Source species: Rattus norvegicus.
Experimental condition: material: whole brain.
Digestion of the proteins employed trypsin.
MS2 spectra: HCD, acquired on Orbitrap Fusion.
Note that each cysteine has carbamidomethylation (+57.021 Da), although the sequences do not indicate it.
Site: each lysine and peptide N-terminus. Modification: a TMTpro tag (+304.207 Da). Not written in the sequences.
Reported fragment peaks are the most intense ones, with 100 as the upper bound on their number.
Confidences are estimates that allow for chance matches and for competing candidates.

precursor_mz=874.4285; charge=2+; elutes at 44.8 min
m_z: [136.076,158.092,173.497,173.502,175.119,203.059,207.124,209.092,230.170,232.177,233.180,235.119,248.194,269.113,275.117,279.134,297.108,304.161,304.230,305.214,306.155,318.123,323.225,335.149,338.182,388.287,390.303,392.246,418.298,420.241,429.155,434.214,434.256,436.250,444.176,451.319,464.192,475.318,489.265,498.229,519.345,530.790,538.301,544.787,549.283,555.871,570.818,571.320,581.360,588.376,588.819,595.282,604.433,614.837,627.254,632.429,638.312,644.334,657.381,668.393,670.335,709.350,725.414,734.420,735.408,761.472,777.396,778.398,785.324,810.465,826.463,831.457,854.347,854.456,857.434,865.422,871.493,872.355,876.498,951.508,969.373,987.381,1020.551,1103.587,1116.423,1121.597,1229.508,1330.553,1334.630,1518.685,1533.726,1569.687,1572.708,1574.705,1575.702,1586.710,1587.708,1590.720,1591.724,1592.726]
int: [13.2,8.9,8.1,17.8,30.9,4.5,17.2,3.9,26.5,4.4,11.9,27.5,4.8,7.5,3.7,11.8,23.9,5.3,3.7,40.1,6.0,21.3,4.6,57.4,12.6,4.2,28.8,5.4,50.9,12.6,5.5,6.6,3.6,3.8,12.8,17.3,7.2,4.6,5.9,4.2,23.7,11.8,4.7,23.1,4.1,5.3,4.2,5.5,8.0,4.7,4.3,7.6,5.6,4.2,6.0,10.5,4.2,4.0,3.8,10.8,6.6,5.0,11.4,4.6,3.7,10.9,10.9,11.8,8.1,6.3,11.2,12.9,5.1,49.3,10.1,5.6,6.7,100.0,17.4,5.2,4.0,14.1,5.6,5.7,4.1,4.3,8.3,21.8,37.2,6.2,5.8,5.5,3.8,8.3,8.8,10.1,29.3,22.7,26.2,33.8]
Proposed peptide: LTLEDSGTYECR
Assignment confidence: 0.99
Formula: C67[13C]7H119N17[15N]2O27S; Explained intensity: 41%; Protein match: Neuroplastin (Nptn, P97546); Position in protein: 106-117; Stretches of unproven order: none
Identified fragments: 872.355 [y7], 335.149 [y2], 418.298 [b1], 305.214 [tag ion], 175.119 [y1], 390.303 [a1], 519.345 [b2], 1330.553 [y11], 318.123 [y2-NH3], 876.498 [b5], 987.381 [y8], 136.076 [immonium Y], 761.472 [b4], 632.429 [b3], 158.092 [y1-NH3], 1229.508 [y10], 785.324 [y6], 464.192 [y3], 627.254 [y4], 1103.587 [b8-H2O], 1020.551 [b7], 865.422 [prec-H2O++], 604.433 [a3], 854.347 [y7-H2O], 1121.597 [b8], 1116.423 [y9], 969.373 [y8-H2O]